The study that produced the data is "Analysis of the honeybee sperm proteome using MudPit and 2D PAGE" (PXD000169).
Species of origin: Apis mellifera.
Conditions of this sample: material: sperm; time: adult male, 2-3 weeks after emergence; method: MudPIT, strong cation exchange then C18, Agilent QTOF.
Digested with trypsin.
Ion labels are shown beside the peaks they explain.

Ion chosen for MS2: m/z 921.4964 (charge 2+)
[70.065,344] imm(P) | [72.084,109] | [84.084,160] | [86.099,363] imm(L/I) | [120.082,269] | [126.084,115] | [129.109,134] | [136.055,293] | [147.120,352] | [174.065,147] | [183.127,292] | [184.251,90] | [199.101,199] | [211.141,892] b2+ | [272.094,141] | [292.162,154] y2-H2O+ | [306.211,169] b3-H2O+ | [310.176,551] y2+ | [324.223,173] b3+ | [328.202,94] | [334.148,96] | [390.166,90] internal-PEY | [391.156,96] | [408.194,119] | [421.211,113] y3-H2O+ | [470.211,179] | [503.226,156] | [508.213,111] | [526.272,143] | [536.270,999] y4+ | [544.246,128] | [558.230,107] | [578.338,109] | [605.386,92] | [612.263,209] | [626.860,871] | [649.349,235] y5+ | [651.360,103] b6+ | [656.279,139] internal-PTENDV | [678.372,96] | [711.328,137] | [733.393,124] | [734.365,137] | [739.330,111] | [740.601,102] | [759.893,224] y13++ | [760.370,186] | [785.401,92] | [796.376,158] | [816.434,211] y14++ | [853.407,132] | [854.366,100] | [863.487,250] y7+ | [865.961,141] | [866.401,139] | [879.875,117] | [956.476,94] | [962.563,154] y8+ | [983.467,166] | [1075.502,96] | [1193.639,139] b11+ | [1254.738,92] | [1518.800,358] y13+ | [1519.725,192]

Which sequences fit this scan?
* IPLPTENDVTILPEYK (confidence 99%)

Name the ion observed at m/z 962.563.
The peak at m/z 962.563 is assigned to y8+, which represents the last 8 residues (VTILPEYK), charge 1+.

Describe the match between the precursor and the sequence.
The calculated m/z comes out at 921.4984, for an error of -2.2 ppm.

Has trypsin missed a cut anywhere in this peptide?
Missed cleavages: none.